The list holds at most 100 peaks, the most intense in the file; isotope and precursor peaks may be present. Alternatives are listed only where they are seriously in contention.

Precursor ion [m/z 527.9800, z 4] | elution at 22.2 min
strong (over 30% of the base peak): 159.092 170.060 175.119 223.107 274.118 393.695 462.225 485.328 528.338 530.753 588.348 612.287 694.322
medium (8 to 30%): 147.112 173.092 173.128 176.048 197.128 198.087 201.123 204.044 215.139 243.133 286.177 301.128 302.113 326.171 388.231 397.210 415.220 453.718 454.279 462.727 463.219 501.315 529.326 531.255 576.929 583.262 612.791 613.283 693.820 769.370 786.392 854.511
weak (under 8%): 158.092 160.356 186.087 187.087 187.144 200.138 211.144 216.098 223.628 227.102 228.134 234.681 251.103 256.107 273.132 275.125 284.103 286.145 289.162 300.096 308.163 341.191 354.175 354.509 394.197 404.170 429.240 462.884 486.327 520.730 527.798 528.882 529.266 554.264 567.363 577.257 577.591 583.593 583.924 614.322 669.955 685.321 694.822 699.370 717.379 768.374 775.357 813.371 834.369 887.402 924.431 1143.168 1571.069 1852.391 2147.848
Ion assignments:
175.12: y1 +R
223.63: y3^2+ +RD
786.39: y6 +PQD
393.70: y6^2+
462.23: y7^2+ +H
530.75: y8^2+ +H
354.18: y8^3+
612.29: y9^2+ +Y
693.82: y10^2+ +Y
462.88: y10^3+
775.36: y11^2+ +Y
158.09: y1-17
768.37: y6-18
769.37: y6-17
453.72: y7-17^2+
159.09: imm. W
354.51: y8^3+ iso1
394.20: y6^2+ iso1
462.73: y7^2+ iso1
463.22: y10^3+ iso1
531.26: y8^2+ iso1
612.79: y9^2+ iso1
694.32: y10^2+ iso1
694.82: y10^2+ iso2
Proposed peptide: [Carbamyl]-DWQSYYYHHPQDRDR - 99%
Elemental formula: C93H121N29O29
Theoretical neutral mass: 2107.8885 Da
Intensity explained: 38%
Backbone bonds with an ion: 8 of 14
Protein match: Heterogeneous nuclear ribonucleoprotein U-like protein 2 (HNRNPUL2, Q1KMD3)
Protein's organism: Homo sapiens

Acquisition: Taxon: Homo sapiens. The digestion used trypsin. Fragmented using HCD.